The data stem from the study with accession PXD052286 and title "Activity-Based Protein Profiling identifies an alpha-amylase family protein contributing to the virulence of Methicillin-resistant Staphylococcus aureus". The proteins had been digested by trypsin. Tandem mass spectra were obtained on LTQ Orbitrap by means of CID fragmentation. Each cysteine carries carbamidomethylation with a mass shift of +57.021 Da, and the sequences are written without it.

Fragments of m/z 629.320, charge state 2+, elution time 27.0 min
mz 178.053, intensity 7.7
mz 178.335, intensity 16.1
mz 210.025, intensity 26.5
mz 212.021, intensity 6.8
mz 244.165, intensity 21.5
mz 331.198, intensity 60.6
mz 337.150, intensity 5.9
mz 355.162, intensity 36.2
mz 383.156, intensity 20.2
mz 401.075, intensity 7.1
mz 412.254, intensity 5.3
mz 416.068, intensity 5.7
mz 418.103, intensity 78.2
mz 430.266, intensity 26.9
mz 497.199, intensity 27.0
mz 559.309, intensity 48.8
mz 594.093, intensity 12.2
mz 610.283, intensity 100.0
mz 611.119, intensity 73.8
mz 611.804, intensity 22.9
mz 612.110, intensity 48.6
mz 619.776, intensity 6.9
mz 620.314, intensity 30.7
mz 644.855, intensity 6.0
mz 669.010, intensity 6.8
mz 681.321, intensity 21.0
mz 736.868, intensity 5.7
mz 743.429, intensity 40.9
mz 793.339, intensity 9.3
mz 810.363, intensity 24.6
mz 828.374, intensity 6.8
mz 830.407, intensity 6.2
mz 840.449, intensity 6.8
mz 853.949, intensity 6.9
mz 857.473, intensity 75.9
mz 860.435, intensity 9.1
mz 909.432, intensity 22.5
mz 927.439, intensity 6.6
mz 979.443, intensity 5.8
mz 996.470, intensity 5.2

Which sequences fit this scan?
{"EN[Deamidated]GVNLAEVSPK": "95%"}

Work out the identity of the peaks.
mz,ion
244.165,y2
331.198,y3
383.156,b4-H2O
412.254,y4-H2O
430.266,y4
497.199,b5-H2O
559.309,y5
610.283,b6-H2O
620.314,precursor-H2O++
681.321,b7-H2O
743.429,y7
810.363,b8-H2O
828.374,b8
840.449,y8-NH3
857.473,y8
909.432,b9-H2O
927.439,b9
996.470,b10-H2O

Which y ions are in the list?
y2, y3, y4, y5, y7 and y8.